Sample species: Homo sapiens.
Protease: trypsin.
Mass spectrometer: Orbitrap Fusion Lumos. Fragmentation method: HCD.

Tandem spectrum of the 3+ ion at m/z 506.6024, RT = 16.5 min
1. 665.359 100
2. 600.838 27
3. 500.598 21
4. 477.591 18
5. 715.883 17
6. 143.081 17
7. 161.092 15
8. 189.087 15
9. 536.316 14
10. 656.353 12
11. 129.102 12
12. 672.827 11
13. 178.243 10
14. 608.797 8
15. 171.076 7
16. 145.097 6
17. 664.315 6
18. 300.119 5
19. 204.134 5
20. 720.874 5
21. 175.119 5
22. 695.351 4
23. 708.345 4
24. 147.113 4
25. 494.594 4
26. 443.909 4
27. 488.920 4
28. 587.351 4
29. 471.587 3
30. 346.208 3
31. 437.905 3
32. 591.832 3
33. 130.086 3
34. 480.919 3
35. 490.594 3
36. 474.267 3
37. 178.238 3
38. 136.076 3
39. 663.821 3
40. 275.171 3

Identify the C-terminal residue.
Lysine, i.e. K.

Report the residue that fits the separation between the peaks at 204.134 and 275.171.
The difference is 71.037, which corresponds to alanine (A), residue mass 71.037.

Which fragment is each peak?
y1 = 147.113, y2 = 204.134, y3 = 275.171, y4 = 346.208, y5 = 474.267, y6 = 587.351, y10^2 = 536.316, y11^2 = 600.838, y12^2 = 665.359, y12^3 = 443.909, y13^2 = 715.883, y13^3 = 477.591, b2 = 189.087, y1-H2O = 129.102, y1-NH3 = 130.086, y11-H2O^2 = 591.832, y12-H2O^2 = 656.353, b2-H2O = 171.076, b3-H2O = 300.119, a2 = 161.092, precursor-H2O^3 = 500.598, internal AA = 143.081

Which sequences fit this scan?
  STEEARKELQAAGK (prob. 0.99)